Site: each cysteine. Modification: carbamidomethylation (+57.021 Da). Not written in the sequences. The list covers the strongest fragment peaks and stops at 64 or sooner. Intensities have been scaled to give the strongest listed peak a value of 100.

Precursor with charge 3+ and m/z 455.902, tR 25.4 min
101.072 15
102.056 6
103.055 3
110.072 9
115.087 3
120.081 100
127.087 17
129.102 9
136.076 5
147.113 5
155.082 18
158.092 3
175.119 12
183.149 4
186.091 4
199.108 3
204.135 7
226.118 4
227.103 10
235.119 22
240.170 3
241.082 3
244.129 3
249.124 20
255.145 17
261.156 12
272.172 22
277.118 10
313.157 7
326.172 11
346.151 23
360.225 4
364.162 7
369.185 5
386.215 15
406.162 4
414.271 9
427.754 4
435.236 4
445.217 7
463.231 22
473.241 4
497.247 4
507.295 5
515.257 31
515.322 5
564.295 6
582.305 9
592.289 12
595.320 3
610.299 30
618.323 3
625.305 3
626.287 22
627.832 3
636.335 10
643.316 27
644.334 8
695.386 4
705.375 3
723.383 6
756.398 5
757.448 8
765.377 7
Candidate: HPEVFLQENPR, probability 99%
Intensity explained: 70%
Backbone bonds with an ion: 9 of 10
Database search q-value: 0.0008
Precursor neutral mass: 1364.684 Da
Assignments:
101.072 15 imm. Q
102.056 6 imm. E
103.055 3 ?
110.072 9 imm. H
115.087 3 ?
120.081 100 imm. F
127.087 17 ?
129.102 9 ?
136.076 5 ?
147.113 5 ?
155.082 18 ?
158.092 3 y1-NH3
175.119 12 y1
183.149 4 ?
186.091 4 ?
199.108 3 int PE-CO
204.135 7 ?
226.118 4 ?
227.103 10 int PE
235.119 22 b2
240.170 3 ?
241.082 3 ?
244.129 3 ?
249.124 20 ?
255.145 17 y2-NH3
261.156 12 ?
272.172 22 y2
277.118 10 ?
313.157 7 y5-H2O 2+
326.172 11 int PEV
346.151 23 b3-H2O
360.225 4 ?
364.162 7 b3
369.185 5 y3-NH3
386.215 15 y3
406.162 4 ?
414.271 9 ?
427.754 4 ?
435.236 4 a4
445.217 7 b4-H2O
463.231 22 b4
473.241 4 int PEVF
497.247 4 y4-H2O
507.295 5 ?
515.257 31 y4
515.322 5 ?
564.295 6 ?
582.305 9 a5
592.289 12 b5-H2O
595.320 3 ?
610.299 30 b5
618.323 3 ?
625.305 3 y5-H2O
626.287 22 y5-NH3
627.832 3 ?
636.335 10 ?
643.316 27 y5
644.334 8 ?
695.386 4 a6
705.375 3 b6-H2O
723.383 6 b6
756.398 5 y6
757.448 8 ?
765.377 7 ?
Likely co-fragmented peptide: FEEFVNK [z=2] - 147.113 is y1 | 261.156 is y2 | 277.118 is b2 | 360.225 is y3 | 406.162 is b3 | 507.295 is y4 | 636.335 is y5 | 765.377 is y6

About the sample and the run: Protein cleavage by trypsin. Ion dissociation was performed by HCD.